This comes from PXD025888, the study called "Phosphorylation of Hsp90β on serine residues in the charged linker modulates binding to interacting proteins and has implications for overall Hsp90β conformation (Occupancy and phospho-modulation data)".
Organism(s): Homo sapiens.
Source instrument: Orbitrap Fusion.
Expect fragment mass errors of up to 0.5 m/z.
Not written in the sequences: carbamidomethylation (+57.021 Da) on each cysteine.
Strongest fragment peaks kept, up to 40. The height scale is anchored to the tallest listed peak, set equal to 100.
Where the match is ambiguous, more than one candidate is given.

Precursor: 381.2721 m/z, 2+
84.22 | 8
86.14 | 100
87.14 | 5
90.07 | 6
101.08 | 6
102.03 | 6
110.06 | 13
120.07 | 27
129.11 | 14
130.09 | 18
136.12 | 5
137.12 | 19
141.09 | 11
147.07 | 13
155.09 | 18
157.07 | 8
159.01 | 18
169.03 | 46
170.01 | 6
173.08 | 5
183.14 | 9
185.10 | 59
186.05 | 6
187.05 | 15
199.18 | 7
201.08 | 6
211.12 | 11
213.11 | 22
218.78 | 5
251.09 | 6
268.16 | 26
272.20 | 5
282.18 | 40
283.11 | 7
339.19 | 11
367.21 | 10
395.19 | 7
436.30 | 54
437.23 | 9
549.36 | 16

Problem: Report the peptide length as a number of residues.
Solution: The peptide is 7 residues long.

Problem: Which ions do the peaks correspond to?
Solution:
| m/z | ion |
|---|---|
| 155.09 | y1 +K[Label:13C(6)15N(2)] |
| 268.16 | y2 +L |
| 339.19 | y3 +A |
| 436.30 | y4 +P |
| 218.78 | y4^2 |
| 549.36 | y5 +I |
| 213.11 | b2 +VL |
| 137.12 | y1-H2O |
| 251.09 | y2-NH3 |
| 185.10 | a2 |
| 86.14 | imm. L/I |
| 437.23 | y4 M+1 |

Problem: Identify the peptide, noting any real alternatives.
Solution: VLIPALK[Label:13C(6)15N(2)], 0.95